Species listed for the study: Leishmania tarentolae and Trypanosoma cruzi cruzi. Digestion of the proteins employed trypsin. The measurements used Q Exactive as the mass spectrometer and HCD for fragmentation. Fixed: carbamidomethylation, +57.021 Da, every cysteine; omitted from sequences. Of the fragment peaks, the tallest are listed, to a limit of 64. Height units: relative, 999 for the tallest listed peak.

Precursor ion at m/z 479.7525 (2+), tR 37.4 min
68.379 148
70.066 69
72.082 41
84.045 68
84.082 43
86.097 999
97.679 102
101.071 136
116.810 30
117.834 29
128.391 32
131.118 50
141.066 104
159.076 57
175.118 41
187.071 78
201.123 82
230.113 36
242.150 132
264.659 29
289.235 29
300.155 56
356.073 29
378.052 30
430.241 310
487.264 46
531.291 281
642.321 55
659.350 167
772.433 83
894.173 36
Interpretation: ADLQTPSAR
Conf.: confident, 99%
Mods: none; Formula: C39H67N13O15; Matched intensity: 75%; Protein's organism: Leishmania tarentolae
Peak labels:
68.379 148 ?
70.066 69 immonium P
72.082 41 ?
84.045 68 immonium Q-NH3
84.082 43 ?
86.097 999 immonium L/I
97.679 102 ?
101.071 136 immonium Q
116.810 30 ?
117.834 29 ?
128.391 32 ?
131.118 50 ?
141.066 104 ?
159.076 57 a2
175.118 41 y1
187.071 78 b2
201.123 82 ?
230.113 36 int QT
242.150 132 int LQ
264.659 29 ?
289.235 29 ?
300.155 56 b3
356.073 29 ?
378.052 30 ?
430.241 310 y4
487.264 46 ?
531.291 281 y5
642.321 55 y6-NH3
659.350 167 y6
772.433 83 y7
894.173 36 ?